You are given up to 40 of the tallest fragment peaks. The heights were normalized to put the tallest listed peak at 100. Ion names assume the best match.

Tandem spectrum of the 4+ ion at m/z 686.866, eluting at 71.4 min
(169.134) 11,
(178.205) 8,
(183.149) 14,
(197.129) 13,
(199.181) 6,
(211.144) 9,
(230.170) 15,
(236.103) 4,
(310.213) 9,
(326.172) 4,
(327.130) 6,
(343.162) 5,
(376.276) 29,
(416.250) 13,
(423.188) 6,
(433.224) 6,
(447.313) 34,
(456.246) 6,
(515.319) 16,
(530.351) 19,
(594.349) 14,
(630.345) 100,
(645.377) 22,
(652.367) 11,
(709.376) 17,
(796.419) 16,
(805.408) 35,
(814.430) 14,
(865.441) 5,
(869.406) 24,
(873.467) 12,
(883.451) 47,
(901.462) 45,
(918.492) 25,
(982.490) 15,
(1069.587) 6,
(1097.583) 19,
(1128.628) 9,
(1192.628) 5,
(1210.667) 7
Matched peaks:
376.276: y1 +K(+229.16)
447.313: y2 +A
594.349: y3 +M(+15.99)
709.376: y4 +D
869.406: y5 +C(+57.02)
982.490: y6 +L
1192.628: y8 +PI
416.250: b1 +(+229.16)-W
515.319: b2 +V
630.345: b3 +D
814.430: b5 +PS
901.462: b6 +S
1097.583: b8 +PV
1210.667: b9 +L
530.351: y3-CH4SO
645.377: y4-CH4SO
805.408: y5-CH4SO
918.492: y6-CH4SO
1128.628: y8-CH4SO
796.419: b5-H2O
883.451: b6-H2O
873.467: a6
1069.587: a8
169.134: internal PV-CO
183.149: internal PI-CO
197.129: internal PV
211.144: internal PI
310.213: internal PVL
326.172: internal DPI
327.130: internal NDP
343.162: internal LND
456.246: internal LLND
652.367: internal PVLLND
230.170: tag ion
Call: (+229.16)-WVDPSSPVLLNDPILC(+57.02)DM(+15.99)AK(+229.16), confident, 99%
PTMs: a TMT 6/10/11-plex tag on the N-terminus, carbamidomethylation on C16, oxidation on M18 and a TMT 6/10/11-plex tag on K20; Calculated monoisotopic mass: 2743.4331 Da; Explained intensity: 95%; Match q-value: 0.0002; Organism: Mus musculus; Observed mass: 2743.435 Da; Residues whose order the peaks leave open: P4-S5, P7-V8, L10-D12, P13-I14

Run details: The biological material was derived from Mus musculus. Conditions of this sample: run type: fraction series; material: liver; genotype: Hlcs floxed; time: 24 h fasted; tmt mix: eGFP-injected control and iCre-injected Hlcs liver knockout; fraction: 6. Digestion protease: trypsin. Acquisition: HCD on Orbitrap Fusion Lumos.